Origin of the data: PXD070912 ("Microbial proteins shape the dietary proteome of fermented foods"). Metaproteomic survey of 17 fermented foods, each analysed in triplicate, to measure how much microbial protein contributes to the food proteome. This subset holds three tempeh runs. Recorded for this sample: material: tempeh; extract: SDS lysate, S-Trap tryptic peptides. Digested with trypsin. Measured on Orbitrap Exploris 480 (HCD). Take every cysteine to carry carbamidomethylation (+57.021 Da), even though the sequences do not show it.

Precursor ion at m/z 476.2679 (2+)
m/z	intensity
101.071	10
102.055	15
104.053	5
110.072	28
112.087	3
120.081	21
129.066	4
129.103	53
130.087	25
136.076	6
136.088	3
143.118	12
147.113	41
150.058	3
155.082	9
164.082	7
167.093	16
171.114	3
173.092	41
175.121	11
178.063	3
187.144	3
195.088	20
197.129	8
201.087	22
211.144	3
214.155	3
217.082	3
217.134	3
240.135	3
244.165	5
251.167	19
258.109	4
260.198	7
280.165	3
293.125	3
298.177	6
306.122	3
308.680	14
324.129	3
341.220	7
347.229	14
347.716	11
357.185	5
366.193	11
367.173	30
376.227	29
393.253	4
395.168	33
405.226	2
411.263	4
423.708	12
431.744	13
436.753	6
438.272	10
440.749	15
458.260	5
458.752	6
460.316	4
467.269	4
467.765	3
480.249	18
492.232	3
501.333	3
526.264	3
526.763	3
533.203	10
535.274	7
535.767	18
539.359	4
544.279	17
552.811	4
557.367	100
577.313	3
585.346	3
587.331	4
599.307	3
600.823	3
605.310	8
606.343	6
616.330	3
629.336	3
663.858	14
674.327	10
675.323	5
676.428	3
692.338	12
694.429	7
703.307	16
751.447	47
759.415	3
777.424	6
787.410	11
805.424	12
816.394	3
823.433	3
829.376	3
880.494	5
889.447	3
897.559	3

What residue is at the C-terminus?
The residue is lysine (K).

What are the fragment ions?
102.055: imm. E
110.072: imm. H
129.103: y1-18
130.087: y1-17
147.113: y1
167.093: internal GH-28
173.092: a2
195.088: internal GH
201.087: b2
211.144: internal PL
258.109: b3
260.198: y2
280.165: internal PLS-18
298.177: internal PLS
306.122: internal EGH-18
324.129: internal EGH
347.229: y3
347.716: y6^2
367.173: a4
376.227: y7^2
395.168: b4
405.226: internal GHPL
411.263: internal PLSL
431.744: y8-18^2
440.749: y8^2
460.316: y4
539.359: y5-18
557.367: y5
577.313: a6
605.310: b6
674.327: b7-18
692.338: b7
694.429: y6
751.447: y7
777.424: a8
787.410: b8-18
805.424: b8
880.494: y8

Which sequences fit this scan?
AEGHPLSLK - 99%

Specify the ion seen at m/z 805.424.
The peak at m/z 805.424 is assigned to b8, which represents the first 8 residues (AEGHPLSL), charge 1+.

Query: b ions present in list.
b2, b3, b4, b6, b7 and b8.

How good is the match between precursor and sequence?
The calculated m/z comes out at 476.2665, for an error of +2.9 ppm.

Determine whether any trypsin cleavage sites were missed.
There are none.